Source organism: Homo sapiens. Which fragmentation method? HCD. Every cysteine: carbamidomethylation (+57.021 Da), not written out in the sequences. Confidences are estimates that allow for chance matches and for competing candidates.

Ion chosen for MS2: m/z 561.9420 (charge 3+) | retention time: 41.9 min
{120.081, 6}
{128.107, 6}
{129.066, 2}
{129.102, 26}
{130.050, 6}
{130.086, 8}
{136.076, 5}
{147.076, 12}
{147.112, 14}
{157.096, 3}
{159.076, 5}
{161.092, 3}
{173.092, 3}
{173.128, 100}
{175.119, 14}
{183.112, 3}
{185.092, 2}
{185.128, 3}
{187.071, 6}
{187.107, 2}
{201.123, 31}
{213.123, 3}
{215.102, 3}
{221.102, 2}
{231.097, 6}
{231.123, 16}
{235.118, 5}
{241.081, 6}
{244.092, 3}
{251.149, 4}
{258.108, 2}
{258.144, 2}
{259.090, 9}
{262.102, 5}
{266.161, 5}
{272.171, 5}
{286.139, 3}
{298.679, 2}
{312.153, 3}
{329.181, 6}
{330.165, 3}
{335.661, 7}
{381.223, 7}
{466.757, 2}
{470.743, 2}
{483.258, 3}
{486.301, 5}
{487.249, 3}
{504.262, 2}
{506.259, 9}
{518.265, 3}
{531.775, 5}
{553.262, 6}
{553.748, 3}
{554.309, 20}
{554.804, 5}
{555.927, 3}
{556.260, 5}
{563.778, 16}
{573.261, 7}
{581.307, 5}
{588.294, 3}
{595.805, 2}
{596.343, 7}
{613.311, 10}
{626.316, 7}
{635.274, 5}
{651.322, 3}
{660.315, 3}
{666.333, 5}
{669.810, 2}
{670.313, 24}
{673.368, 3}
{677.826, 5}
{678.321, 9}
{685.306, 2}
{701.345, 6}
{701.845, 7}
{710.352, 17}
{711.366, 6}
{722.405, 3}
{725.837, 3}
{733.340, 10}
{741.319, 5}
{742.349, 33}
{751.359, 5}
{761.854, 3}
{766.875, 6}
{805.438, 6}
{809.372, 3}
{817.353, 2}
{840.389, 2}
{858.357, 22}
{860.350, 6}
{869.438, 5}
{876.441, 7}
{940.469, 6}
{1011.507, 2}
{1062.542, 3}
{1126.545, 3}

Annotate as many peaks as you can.
147.112 is y1, 381.223 is y3, 722.405 is y6, 869.438 is y7, 940.469 is y8, 470.743 is y8^2, 1011.507 is y9, 506.259 is y9^2, 1126.545 is y10, 563.778 is y10^2, 613.311 is y11^2, 677.826 is y12^2, 742.349 is y13^2, 201.123 is b2, 330.165 is b3, 129.102 is y1-H2O, 130.086 is y1-NH3, 266.161 is y2-H2O, 805.438 is y7-CH4SO, 1062.542 is y10-CH4SO, 531.775 is y10-CH4SO^2, 581.307 is y11-CH4SO^2, 710.352 is y13-CH4SO^2, 733.340 is y13-H2O^2, 183.112 is b2-H2O, 312.153 is b3-H2O, 173.128 is a2, 556.260 is p-NH3^3, 258.108 is DAA internal, 286.139 is VDA internal

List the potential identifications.
TVEEVDAAM(+15.99)NARPHK, almost certain, 99%